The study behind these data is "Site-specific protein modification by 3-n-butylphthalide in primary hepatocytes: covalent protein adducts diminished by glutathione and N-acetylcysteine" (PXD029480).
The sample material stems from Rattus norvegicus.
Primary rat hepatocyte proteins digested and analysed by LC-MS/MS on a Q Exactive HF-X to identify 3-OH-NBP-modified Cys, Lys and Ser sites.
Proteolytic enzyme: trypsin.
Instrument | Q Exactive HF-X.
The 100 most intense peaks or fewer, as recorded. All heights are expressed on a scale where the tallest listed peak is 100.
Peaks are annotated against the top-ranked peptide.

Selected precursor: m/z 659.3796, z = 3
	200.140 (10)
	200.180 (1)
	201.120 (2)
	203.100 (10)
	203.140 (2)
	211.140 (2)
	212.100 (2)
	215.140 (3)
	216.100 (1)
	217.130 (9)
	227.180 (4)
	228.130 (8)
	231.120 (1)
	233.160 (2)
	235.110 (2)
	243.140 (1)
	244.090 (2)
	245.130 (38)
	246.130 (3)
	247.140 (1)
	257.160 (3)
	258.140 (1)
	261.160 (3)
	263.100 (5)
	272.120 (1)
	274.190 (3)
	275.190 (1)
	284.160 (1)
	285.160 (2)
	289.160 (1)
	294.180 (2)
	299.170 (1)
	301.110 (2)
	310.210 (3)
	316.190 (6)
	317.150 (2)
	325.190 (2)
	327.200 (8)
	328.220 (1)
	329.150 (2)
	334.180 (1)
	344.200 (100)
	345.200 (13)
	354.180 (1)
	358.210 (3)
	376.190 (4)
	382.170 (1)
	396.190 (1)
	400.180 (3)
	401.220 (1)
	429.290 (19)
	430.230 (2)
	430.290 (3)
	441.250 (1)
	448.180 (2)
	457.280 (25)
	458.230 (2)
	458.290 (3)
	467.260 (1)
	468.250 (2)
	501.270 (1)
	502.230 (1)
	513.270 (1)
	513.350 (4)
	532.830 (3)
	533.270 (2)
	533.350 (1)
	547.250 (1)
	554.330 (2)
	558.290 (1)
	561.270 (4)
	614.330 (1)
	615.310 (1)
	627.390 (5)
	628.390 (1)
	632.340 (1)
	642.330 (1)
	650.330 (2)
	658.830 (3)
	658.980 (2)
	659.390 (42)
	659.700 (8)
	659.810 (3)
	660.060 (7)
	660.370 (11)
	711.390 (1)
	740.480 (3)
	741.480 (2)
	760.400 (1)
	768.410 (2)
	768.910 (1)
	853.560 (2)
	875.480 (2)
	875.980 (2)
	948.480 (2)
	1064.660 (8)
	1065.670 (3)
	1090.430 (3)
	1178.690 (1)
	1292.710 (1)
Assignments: y4 513.350, y5 627.390, y6 740.480, y7 853.560, y9 1064.660, y9(2+) 532.830, y10 1178.690, y12(2+) 711.390, y13(2+) 768.410, y15(2+) 875.480, b3 328.220, y3-NH3(2+) 200.140, b3-H2O 310.210, y5 M+1 628.390, y6 M+1 741.480, y13(2+) M+1 768.910, y15(2+) M+1 875.980, y9 M+1 1065.670
Potential peptides:
#1 LITINENNPNLINPIKR [highly likely]
Modified residues: none; Calculated monoisotopic mass: 1975.1215 Da; Precursor mass error: -2.3 ppm; Explained intensity: 11%; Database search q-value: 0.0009; Observed mass: 1975.117 Da; Peptide ends: one end was not made by the enzyme; Residues whose order the peaks leave open: E6-N7, P9-N10, P14-R17